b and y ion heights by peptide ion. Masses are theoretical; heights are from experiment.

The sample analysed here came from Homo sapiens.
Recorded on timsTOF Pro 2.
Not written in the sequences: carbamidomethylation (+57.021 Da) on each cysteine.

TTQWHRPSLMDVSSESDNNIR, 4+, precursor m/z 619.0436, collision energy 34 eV
288.203, 38 <y2>
331.161, 53 <b3>
402.246, 39 <y3>
405.704, 90 <b6^2+>
516.289, 52 <y4>
554.288, 64 <b9^2+>
631.316, 100 <y5>
654.299, 33 <b5>
677.322, 43 <b11^2+>
718.348, 53 <y6>
726.856, 56 <b12^2+>
770.372, 81 <b13^2+>
810.401, 45 <b6>
813.888, 60 <b14^2+>
847.390, 31 <y7>
921.926, 50 <b16^2+>
934.422, 34 <y8>
1021.454, 35 <y9>
1036.461, 23 <b18^2+>
1107.569, 23 <b9>
1353.637, 26 <b11>

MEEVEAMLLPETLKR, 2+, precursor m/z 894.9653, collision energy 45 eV
303.214, 49 <y2>
390.133, 77 <b3>
489.201, 47 <b4>
646.388, 29 <y5>
689.281, 49 <b6>
743.441, 100 <y6>
820.322, 35 <b7>
856.525, 40 <y7>
933.406, 41 <b8>
969.609, 38 <y8>
1100.650, 29 <y9>
1171.687, 43 <y10>
1300.729, 24 <y11>
1399.798, 17 <y12>
1528.840, 45 <y13>

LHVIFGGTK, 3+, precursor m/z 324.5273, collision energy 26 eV
248.160, 73 <y2>
251.150, 55 <b2>
350.219, 56 <b3>
362.203, 89 <y4>
463.303, 100 <b4>
509.272, 54 <y5>

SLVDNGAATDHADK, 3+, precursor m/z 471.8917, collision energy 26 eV
333.177, 46 <y3>
470.236, 100 <y4>
541.249, 64 <b11^2+>
557.742, 72 <y11^2+>
607.276, 83 <y12^2+>
634.281, 85 <b13^2+>
944.432, 49 <b10>
999.449, 87 <y10>
1114.476, 38 <y11>

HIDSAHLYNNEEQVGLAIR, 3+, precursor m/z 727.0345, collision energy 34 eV
251.150, 40 <b2>
331.156, 61 <b6^2+>
359.240, 64 <y3>
366.177, 39 <b3>
387.698, 100 <b7^2+>
469.230, 63 <b8^2+>
472.324, 38 <y4>
524.246, 70 <b5>
526.251, 52 <b9^2+>
529.346, 56 <y5>
564.804, 47 <y10^2+>
583.273, 44 <b10^2+>
621.826, 34 <y11^2+>
628.414, 96 <y6>
647.794, 48 <b11^2+>
661.305, 30 <b6>
703.357, 40 <y12^2+>
712.315, 37 <b12^2+>
756.473, 49 <y7>
774.389, 40 <b7>
776.345, 44 <b13^2+>
825.879, 56 <b14^2+>
828.429, 47 <y14^2+>
854.390, 12 <b15^2+>
885.515, 51 <y8>
907.463, 5 <y16^2+>
910.932, 52 <b16^2+>
937.453, 54 <b8>
946.450, 42 <b17^2+>
964.977, 46 <y17^2+>
1002.992, 10 <b18^2+>
1014.558, 50 <y9>
1021.519, 27 <y18^2+>
1051.496, 24 <b9>
1128.601, 38 <y10>
1242.644, 44 <y11>
1405.707, 34 <y12>
1518.791, 23 <y13>

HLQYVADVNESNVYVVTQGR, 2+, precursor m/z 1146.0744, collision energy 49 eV
251.150, 79 <b2>
461.247, 100 <y4>
542.272, 63 <b4>
560.315, 56 <y5>
641.341, 75 <b5>
659.383, 51 <y6>
712.378, 65 <b6>
822.447, 51 <y7>
827.405, 48 <b7>
926.473, 65 <b8>
1040.516, 51 <b9>
1169.559, 28 <b10>
1464.744, 31 <y13>
1650.808, 77 <y15>

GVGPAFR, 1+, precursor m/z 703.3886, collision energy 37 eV
311.171, 38 <b4>
322.187, 32 <y2>
382.208, 56 <b5>
393.224, 92 <y3>
529.277, 100 <b6>
547.299, 60 <y5>
646.367, 29 <y6>

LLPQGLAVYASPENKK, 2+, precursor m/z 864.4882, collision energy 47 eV
324.228, 29 <b3>
389.251, 35 <y3>
509.308, 28 <b5>
518.293, 4 <y4>
615.346, 100 <y5>
622.392, 41 <b6>
693.429, 59 <b7>
702.378, 22 <y6>
773.415, 41 <y7>
792.498, 62 <b8>
936.479, 51 <y8>
955.561, 4 <b9>
1035.547, 50 <y9>
1106.584, 24 <y10>
1210.683, 4 <b12>
1276.690, 18 <y12>
1501.801, 22 <y14>

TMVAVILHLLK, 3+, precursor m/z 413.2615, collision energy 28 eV
373.281, 44 <y3>
453.810, 100 <y8^2+>
510.340, 44 <y4>
623.424, 64 <y5>
736.508, 56 <y6>
835.576, 83 <y7>
906.614, 47 <y8>

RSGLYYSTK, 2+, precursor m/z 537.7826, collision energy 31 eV
248.160, 75 <y2>
301.162, 82 <b3>
335.193, 80 <y3>
414.246, 67 <b4>
498.256, 47 <y4>
577.309, 72 <b5>
740.373, 72 <b6>
827.405, 65 <b7>
928.452, 100 <b8>

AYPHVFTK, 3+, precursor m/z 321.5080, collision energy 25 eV
235.108, 100 <b2>
235.113, 90 <b4^2+>
248.160, 64 <y2>
316.182, 85 <y5^2+>
395.229, 61 <y3>
494.297, 38 <y4>
631.356, 67 <y5>
728.409, 41 <y6>

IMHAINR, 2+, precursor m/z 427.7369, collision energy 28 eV
245.132, 18 <b2>
289.162, 32 <y2>
382.191, 11 <b3>
402.246, 19 <y3>
453.228, 13 <b4>
473.283, 100 <y4>
566.312, 3 <b5>
610.342, 62 <y5>
741.382, 47 <y6>

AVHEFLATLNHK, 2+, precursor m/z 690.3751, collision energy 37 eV
584.283, 79 <b5>
683.383, 63 <y6>
768.404, 42 <b7>
869.452, 100 <b8>
1072.579, 60 <y9>